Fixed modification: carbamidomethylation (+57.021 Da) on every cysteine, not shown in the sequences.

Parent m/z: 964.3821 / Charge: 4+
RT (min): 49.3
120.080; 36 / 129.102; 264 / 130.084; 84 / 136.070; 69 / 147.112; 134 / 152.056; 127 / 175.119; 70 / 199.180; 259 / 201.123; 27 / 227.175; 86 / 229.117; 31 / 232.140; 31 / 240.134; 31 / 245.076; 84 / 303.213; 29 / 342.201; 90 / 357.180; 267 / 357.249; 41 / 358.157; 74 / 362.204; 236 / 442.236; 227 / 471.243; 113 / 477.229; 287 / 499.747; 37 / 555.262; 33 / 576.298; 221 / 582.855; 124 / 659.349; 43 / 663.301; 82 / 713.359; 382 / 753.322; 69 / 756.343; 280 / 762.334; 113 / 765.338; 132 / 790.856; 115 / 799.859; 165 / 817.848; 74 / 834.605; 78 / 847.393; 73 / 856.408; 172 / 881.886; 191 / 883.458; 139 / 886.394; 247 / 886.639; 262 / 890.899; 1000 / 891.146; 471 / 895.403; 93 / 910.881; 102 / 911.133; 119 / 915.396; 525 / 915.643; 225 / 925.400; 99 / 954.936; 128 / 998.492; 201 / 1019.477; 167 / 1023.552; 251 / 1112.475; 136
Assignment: ILDELDKDDSTHES(+79.97)LSQES(+79.97)ES(+79.97)EEDGIHVDSQK [30%]; ILDELDKDDSTHES(+79.97)LS(+79.97)QESES(+79.97)EEDGIHVDSQK [15%]; ILDELDKDDS(+79.97)THESLSQES(+79.97)ES(+79.97)EEDGIHVDSQK [15%]; ILDELDKDDSTHESLS(+79.97)QES(+79.97)ES(+79.97)EEDGIHVDSQK [10%]; another sequence or form [30%]
Measured neutral mass: 3853.499 Da
Peaks accounted for, assuming the first:
mz,ion
147.112,y1
362.204,y3
477.229,y4
576.298,y5
713.359,y6
357.180,y6^2
883.458,y8
442.236,y8^2
998.492,y9
499.747,y9^2
227.175,b2
342.201,b3
471.243,b4
756.343,b13^2
129.102,y1-H2O
130.084,y1-NH3
555.262,y10-H2O^2
663.301,y12-H3PO4^2
790.856,b14-H3PO4^2
847.393,b15-H3PO4^2
954.936,b17-H3PO4^2
199.180,a2
201.123,internal LS
229.117,internal LD
245.076,internal DE
358.157,internal LDE

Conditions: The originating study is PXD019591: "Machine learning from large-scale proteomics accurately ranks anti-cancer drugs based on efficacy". Species of origin: Homo sapiens. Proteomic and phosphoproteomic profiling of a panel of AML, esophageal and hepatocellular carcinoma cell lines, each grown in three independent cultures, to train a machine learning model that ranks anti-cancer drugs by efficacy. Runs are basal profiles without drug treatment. Conditions of this sample: material: cancer cell line. The peptides come from proteins digested with trypsin. Acquisition instrument: Q Exactive Plus.